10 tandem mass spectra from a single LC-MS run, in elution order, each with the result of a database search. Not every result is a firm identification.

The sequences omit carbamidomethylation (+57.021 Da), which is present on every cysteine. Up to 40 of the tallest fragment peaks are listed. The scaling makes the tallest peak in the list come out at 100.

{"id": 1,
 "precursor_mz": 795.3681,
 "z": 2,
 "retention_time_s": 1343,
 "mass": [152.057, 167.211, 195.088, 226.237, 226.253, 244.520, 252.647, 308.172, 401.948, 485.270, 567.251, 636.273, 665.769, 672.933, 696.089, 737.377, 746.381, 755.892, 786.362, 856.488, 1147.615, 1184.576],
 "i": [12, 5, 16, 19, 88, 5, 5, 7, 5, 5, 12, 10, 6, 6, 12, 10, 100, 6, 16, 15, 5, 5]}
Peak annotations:
* 856.488 = y7
* 195.088 = b2 +HG
* 308.172 = b3 +L
* 567.251 = b6 +SGD
* 665.769 = b12 2+
* 485.270 = y4-H2O
* 636.273 = b7-H3PO4
* 746.381 = parent-H3PO4 2+
* 786.362 = parent-H2O 2+
Peptide matches:
1) HGLSGDS(ph)PKQENIK (confidence 0.90)
Modifications: phosphorylation on S7
Monoisotopic mass: 1588.7247 Da
Precursor mass error: -1.9 ppm
Matched intensity: 50%
Cleavages seen: 5 of 13

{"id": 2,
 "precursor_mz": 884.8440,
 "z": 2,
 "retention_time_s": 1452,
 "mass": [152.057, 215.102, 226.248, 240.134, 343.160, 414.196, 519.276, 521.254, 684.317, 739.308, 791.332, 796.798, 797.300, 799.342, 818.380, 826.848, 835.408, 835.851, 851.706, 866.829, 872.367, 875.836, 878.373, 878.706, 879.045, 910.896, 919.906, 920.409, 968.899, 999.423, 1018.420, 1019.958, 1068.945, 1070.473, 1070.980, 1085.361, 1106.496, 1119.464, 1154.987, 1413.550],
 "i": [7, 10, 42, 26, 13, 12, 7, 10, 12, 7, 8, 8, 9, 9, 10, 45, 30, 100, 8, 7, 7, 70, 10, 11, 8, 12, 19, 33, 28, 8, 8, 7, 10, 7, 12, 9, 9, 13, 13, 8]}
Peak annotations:
* 521.254 = y5
* 684.317 = y6 +Y
* 799.342 = y7 +D
* 999.423 = y9 +AE
* 1085.361 = b9
* 796.798 = b13 2+
* 1413.550 = y13-H3PO4
* 240.134 = b2-H2O
* 872.367 = b8-H3PO4
* 791.332 = b14-H3PO4 2+
* 835.851 = parent-H3PO4 2+
* 875.836 = parent-H2O 2+
* 797.300 = b13 2+ iso1
Peptide matches:
1) EKS(ph)ESEAEDYKDTSA (confidence 0.50)
2) EKSES(ph)EAEDYKDTSA (confidence 0.50)
The site of the modification is ambiguous.

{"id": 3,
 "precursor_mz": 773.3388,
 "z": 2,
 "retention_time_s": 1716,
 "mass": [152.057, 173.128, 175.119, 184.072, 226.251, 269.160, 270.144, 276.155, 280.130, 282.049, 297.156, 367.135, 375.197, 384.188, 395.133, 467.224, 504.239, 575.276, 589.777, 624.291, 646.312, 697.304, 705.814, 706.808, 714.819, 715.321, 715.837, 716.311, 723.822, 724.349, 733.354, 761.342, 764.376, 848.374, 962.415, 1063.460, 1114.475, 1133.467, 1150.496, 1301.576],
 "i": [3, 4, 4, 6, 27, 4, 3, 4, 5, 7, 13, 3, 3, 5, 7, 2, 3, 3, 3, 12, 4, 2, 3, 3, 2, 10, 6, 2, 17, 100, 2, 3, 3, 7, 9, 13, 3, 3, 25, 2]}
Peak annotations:
* 276.155 = y2 +EK
* 589.777 = y10 2+
* 624.291 = y11-H3PO4 2+
* 270.144 = b3-H3PO4
* 1301.576 = b12-H3PO4
* 173.128 = a2
* 724.349 = parent-H3PO4 2+
Peptide matches:
1) SLS(ph)DSEEKSNLEK (confidence 0.55)
2) SLSDSEEKS(ph)NLEK (confidence 0.20)
3) S(ph)LSDSEEKSNLEK (confidence 0.05)
4) SLSDS(ph)EEKSNLEK (confidence 0.05)
The site of the modification is ambiguous.

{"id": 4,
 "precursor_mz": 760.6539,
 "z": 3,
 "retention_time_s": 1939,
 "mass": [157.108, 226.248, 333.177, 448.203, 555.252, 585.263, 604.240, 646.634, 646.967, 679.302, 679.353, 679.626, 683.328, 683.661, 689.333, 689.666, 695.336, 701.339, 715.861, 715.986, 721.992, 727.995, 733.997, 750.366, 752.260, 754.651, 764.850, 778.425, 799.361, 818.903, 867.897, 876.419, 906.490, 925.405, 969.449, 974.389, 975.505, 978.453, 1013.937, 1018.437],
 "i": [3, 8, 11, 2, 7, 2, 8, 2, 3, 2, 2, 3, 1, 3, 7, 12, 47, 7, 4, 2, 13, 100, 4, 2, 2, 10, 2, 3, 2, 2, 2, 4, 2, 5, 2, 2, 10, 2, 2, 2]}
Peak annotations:
* 333.177 = y3 +GEK
* 448.203 = y4 +D
* 585.263 = y5 +H
* 752.260 = y6 +S(ph)
* 604.240 = y10 2+
* 679.353 = b5
* 778.425 = b6 +V
* 906.490 = b7 +Q
* 764.850 = b12 2+
* 974.389 = b15 2+ +S(ph)HD
* 925.405 = y8-H3PO4
* 555.252 = y10-H3PO4 2+
* 975.505 = b8-H3PO4
* 715.861 = b12-H3PO4 2+
* 799.361 = b13-H3PO4 2+
* 867.897 = b14-H3PO4 2+
* 1018.437 = b17-H3PO4 2+
* 727.995 = parent-H3PO4 3+
* 754.651 = parent-H2O 3+
Peptide matches:
1) RPVYYVQS(ph)PSRDS(ph)HDGEK (confidence 0.90)
2) RPVYYVQS(ph)PS(ph)RDSHDGEK (confidence 0.05)
The site of the modification is ambiguous.
Modifications: phosphorylation on S8 and phosphorylation on S13
Monoisotopic mass: 2278.9409 Da
Precursor mass error: -0.5 ppm
Matched intensity: 58%
Cleavages seen: 8 of 17

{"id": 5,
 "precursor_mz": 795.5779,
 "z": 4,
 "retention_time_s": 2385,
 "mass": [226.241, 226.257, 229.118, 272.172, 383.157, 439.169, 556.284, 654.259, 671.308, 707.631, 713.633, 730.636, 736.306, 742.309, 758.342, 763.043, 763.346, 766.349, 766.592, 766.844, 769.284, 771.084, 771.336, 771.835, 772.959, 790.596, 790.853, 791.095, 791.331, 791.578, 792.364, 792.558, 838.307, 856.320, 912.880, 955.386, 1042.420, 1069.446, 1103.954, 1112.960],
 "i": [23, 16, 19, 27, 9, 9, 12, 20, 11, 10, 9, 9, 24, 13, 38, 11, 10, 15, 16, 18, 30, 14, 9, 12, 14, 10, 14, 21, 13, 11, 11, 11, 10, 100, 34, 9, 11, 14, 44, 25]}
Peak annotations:
* 272.172 = y2 +PR
* 439.169 = y3 +S(ph)
* 654.259 = y5 +SQ
* 769.284 = y6 +D
* 856.320 = y7 +S
* 955.386 = y8 +V
* 1042.420 = y9 +S
* 742.309 = y13 2+
* 229.118 = b2 +LD
* 912.880 = b15 2+
* 1069.446 = b18 2+ +PSE
* 1112.960 = b19 2+ +S
* 556.284 = y5-H3PO4
* 671.308 = y6-H3PO4
* 758.342 = y7-H3PO4
* 838.307 = y7-H2O
* 1103.954 = b19-H2O 2+
* 771.084 = parent-H3PO4 4+
* 771.336 = parent-H3PO4 4+ iso1
Peptide matches:
1) LDEEDEDDDKHLNQQPSESVSDSQS(ph)PR (confidence 0.90)
Modifications: phosphorylation on S25
Monoisotopic mass: 3178.2848 Da
Precursor mass error: -0.7 ppm
Matched intensity: 61%
Cleavages seen: 10 of 26

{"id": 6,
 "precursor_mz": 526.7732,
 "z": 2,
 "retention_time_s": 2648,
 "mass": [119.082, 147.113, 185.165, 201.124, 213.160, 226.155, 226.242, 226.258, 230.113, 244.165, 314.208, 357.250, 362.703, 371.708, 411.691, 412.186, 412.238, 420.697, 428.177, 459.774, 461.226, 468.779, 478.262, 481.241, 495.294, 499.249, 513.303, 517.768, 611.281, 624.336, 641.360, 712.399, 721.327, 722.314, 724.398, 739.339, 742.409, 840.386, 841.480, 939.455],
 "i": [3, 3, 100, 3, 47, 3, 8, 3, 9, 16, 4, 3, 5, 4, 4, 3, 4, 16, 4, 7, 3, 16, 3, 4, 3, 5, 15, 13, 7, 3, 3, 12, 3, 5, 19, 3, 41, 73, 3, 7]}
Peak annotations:
* 147.113 = y1 +K
* 244.165 = y2 +P
* 357.250 = y3 +L
* 611.281 = y5 +SS(ph)
* 739.339 = y6 +Q
* 840.386 = y7 +T
* 420.697 = y7 2+
* 939.455 = y8 +V
* 213.160 = b2 +LV
* 314.208 = b3 +T
* 226.155 = y2-H2O
* 513.303 = y5-H3PO4
* 641.360 = y6-H3PO4
* 721.327 = y6-H2O
* 722.314 = y6-NH3
* 742.409 = y7-H3PO4
* 371.708 = y7-H3PO4 2+
* 411.691 = y7-H2O 2+
* 412.186 = y7-NH3 2+
* 841.480 = y8-H3PO4
* 461.226 = y8-H2O 2+
* 185.165 = a2
* 517.768 = parent-H2O 2+
* 201.124 = int. VT
* 230.113 = int. TQ
Peptide matches:
1) LVTQSS(ph)LPK (confidence 0.60)
2) LVTQS(ph)SLPK (confidence 0.40)
The site of the modification is ambiguous.

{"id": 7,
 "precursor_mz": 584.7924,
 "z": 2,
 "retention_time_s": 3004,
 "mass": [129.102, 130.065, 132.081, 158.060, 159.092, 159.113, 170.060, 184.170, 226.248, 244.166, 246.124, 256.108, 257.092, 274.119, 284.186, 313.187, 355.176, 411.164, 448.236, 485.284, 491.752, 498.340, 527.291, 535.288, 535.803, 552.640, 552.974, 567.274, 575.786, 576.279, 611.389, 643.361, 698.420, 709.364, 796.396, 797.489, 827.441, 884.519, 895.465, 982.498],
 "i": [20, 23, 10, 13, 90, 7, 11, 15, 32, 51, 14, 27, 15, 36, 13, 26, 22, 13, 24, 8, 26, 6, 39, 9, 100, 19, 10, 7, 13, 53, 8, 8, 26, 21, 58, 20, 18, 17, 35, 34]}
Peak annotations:
* 244.166 = y2 +PK
* 411.164 = y3 +S(ph)
* 709.364 = y6 +GLK
* 796.396 = y7 +S
* 895.465 = y8 +V
* 448.236 = y8 2+
* 982.498 = y9 +S
* 491.752 = y9 2+
* 274.119 = b2 +WS
* 129.102 = y1-H2O
* 313.187 = y3-H3PO4
* 611.389 = y6-H3PO4
* 698.420 = y7-H3PO4
* 797.489 = y8-H3PO4
* 884.519 = y9-H3PO4
* 256.108 = b2-H2O
* 355.176 = b3-H2O
* 827.441 = b8-H3PO4
* 246.124 = a2
* 535.803 = parent-H3PO4 2+
* 575.786 = parent-H2O 2+
* 576.279 = parent-NH3 2+
* 159.092 = imm W
Peptide matches:
1) WSVSGLKS(ph)PK (confidence 0.99)
Modifications: phosphorylation on S8
Monoisotopic mass: 1167.5689 Da
Precursor mass error: +1.1 ppm
Matched intensity: 75%
Cleavages seen: 6 of 9

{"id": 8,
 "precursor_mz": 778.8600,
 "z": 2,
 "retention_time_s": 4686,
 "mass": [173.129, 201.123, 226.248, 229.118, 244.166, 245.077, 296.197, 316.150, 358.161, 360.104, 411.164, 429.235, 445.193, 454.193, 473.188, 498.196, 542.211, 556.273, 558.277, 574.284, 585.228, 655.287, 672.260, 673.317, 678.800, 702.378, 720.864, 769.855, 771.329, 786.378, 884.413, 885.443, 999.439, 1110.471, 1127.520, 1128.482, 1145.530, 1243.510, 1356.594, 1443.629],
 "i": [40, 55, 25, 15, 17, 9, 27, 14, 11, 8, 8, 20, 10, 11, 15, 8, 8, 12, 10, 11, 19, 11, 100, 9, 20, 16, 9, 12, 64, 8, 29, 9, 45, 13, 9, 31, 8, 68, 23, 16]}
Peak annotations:
* 244.166 = y2 +PK
* 411.164 = y3 +S(ph)
* 498.196 = y4 +S
* 585.228 = y5 +S
* 672.260 = y6 +S
* 771.329 = y7 +V
* 884.413 = y8 +L
* 999.439 = y9 +D
* 1128.482 = y10 +E
* 1243.510 = y11 +D
* 1356.594 = y12 +L
* 678.800 = y12 2+
* 1443.629 = y13 +S
* 201.123 = b2 +LS
* 429.235 = b4 +LD
* 558.277 = b5 +E
* 574.284 = y6-H3PO4
* 1110.471 = y10-H2O
* 1145.530 = y11-H3PO4
* 296.197 = b3-H2O
* 655.287 = b6-H2O
* 173.129 = a2
* 769.855 = parent-H2O 2+
* 229.118 = int. LD
* 245.077 = int. DE
* 316.150 = int. SLD
* 358.161 = int. LDE
* 360.104 = int. DED
* 445.193 = int. SLDE
* 473.188 = int. LDED
Peptide matches:
1) LSLDEDLVSSSS(ph)PK (confidence 0.98)
Modifications: phosphorylation on S12
Monoisotopic mass: 1555.7018 Da
Precursor mass error: +2.3 ppm
Matched intensity: 86%
Cleavages seen: 12 of 13
Protein match: Inorganic pyrophosphatase TTM2 (TTM2, Q9C664)

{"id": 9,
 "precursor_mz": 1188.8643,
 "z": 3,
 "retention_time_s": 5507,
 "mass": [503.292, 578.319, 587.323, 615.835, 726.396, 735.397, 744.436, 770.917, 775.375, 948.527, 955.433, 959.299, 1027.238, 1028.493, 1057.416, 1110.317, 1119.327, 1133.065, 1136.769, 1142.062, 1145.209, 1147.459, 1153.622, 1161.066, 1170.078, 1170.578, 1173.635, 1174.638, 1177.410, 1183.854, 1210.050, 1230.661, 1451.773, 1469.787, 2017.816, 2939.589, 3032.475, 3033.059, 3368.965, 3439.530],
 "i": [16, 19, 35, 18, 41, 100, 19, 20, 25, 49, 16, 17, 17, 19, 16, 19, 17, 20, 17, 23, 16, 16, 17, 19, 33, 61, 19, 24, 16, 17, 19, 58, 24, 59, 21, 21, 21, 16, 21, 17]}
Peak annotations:
* 503.292 = y4
* 744.436 = y7 +AGI
* 948.527 = y9 +GF
* 1173.635 = y12 +PGA
* 587.323 = y12 2+
* 1230.661 = y13 +G
* 615.835 = y13 2+
* 1469.787 = y16 +PAA
* 735.397 = y16 2+
* 770.917 = y17 2+ +A
* 1210.050 = y27 2+
* 578.319 = y12-H2O 2+
* 1451.773 = y16-H2O
* 726.396 = y16-H2O 2+
* 1161.066 = y27-H3PO4 2+
* 1057.416 = b12-H2O
* 1174.638 = y12 iso1
Peptide matches:
1) AAASNGDEGSSQAGPGPDSGS(ph)GSAPAAGPGAGFAGIQLSR (confidence 0.20)
2) AAASNGDEGSSQAGPGPDS(ph)GSGSAPAAGPGAGFAGIQLSR (confidence 0.15)
3) AAASNGDEGSSQAGPGPDSGSGS(ph)APAAGPGAGFAGIQLSR (confidence 0.05)
4) AAASNGDEGS(ph)SQAGPGPDSGSGSAPAAGPGAGFAGIQLSR (confidence 0.05)
The site of the modification is ambiguous.

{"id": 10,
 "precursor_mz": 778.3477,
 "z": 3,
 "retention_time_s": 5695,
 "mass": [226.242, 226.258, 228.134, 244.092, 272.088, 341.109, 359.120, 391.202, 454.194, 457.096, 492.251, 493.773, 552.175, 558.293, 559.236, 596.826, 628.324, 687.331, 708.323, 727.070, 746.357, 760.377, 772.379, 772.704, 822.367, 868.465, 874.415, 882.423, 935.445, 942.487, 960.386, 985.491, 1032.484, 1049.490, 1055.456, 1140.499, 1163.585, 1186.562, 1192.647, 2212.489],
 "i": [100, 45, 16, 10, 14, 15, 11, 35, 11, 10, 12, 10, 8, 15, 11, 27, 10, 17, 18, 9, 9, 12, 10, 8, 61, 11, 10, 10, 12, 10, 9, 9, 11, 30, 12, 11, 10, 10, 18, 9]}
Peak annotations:
* 391.202 = y3 +PM(ox)K
* 492.251 = y4 +T
* 708.323 = y6 +SE
* 822.367 = y7 +N
* 935.445 = y8 +I
* 1049.490 = y9 +N
* 882.423 = y16 2+
* 457.096 = b4
* 985.491 = y9-CH4SO
* 1032.484 = y9-NH3
* 272.088 = b3-H3PO4
* 359.120 = b4-H3PO4
* 552.175 = b5-H2O
* 559.236 = b6-H3PO4
* 960.386 = b10-H3PO4
* 1186.562 = b12-H3PO4
Peptide matches:
1) SS(ph)DSLSGTNELLNINSETPM(ox)K (confidence 0.50)
2) S(ph)SDSLSGTNELLNINSETPM(ox)K (confidence 0.40)
3) SSDS(ph)LSGTNELLNINSETPM(ox)K (confidence 0.10)
The site of the modification is ambiguous.

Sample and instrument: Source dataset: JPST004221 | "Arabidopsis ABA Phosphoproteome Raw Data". Derived from Arabidopsis thaliana. Sample details: strain: Col-0; genotype: wild type; material: root; treatment: abscisic acid (ABA); dose: 50 µM; time: 0 min; extract: phosphopeptide enrichment (HAMMOC). Enzymatic digestion was performed using trypsin. The spectra come from Q Exactive, and fragmentation was by HCD.